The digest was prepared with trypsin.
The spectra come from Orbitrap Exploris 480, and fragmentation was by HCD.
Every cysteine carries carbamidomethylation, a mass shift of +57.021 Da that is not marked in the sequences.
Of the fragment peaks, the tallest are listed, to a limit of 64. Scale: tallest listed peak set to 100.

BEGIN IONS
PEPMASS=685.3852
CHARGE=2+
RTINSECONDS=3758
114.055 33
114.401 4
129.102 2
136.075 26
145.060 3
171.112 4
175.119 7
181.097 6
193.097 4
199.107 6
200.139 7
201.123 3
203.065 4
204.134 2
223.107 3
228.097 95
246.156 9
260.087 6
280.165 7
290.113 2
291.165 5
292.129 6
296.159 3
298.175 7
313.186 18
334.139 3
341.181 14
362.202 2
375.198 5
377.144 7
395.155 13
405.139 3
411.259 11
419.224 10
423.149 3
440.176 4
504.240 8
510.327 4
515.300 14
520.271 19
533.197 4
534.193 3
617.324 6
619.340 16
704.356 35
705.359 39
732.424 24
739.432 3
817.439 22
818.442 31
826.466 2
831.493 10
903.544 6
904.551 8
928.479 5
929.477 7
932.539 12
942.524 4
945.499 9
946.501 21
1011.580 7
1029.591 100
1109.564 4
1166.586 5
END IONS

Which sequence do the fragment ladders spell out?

The precursor has m/z 685.3852 and charge 2+, which gives a neutral mass of 1368.756 Da.

The y series is read from the C-terminus and starts from water plus a proton (19.018):
y2 204.134: +185.116 = perhaps G + K (order unknown)
y3 291.165: +87.031 = S
y4 362.202: +71.037 = A
y5 419.224: +57.022 = G
y6 520.271: +101.047 = T
y7 619.340: +99.069 = V
y8 732.424: +113.084 = L/I
y9 831.493: +99.069 = V
y10 932.539: +101.046 = T
y11 1029.591: +97.052 = P
Intact peptide (MH+) less the final y ion: 340.17 = an unread stretch

b series from the N-terminal end, starting value H+ (1.007):
b1 114.055: +113.048 = A with the terminal +42.01
b2 228.097: +114.042 = N
b3 341.181: +113.084 = L/I

These steps get as far as (ac)-ANLPTVLVTGAS[185.116 Da], leaving the gaps open. L stands for leucine or isoleucine, which have the same mass.

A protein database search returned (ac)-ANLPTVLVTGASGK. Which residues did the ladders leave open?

GK weighs 185.116, for the gap of 185.116.
The whole peptide comes to 1368.761 Da, against 1368.756 measured.

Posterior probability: 99%
Peaks accounted for:
114.055	b1
129.102	y1-H2O
145.060	int SG
171.112	int PT-CO
181.097	int PT-H2O
199.107	int PT
201.123	int TV
204.134	y2
228.097	b2
280.165	int PTV-H2O
291.165	y3
298.175	int PTV
313.186	a3
341.181	b3
362.202	y4
411.259	int LPTV
419.224	y5
510.327	int PTVLV
515.300	y11++
520.271	y6
619.340	y7
732.424	y8
831.493	y9
932.539	y10
1011.580	y11-H2O
1029.591	y11